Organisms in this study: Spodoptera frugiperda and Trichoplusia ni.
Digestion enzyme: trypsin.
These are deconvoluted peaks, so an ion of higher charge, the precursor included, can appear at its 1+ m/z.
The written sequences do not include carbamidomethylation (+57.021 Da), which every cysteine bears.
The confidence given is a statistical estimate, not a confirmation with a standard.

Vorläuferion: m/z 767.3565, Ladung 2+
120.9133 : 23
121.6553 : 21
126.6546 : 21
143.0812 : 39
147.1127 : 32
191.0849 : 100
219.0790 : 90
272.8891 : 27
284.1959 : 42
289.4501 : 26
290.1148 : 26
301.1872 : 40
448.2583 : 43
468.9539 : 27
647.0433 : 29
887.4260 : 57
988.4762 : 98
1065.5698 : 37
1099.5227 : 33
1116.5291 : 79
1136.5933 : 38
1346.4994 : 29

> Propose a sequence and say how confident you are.
SMAQQTFYEFGPK
Conf.: secure
Lower-ranked matches: nothing close

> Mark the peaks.
147.1127	y1
191.0849	a2
219.0790	b2
290.1148	b3
301.1872	y3
448.2583	y4
887.4260	y7
988.4762	y8
1099.5227	y9-NH3
1116.5291	y9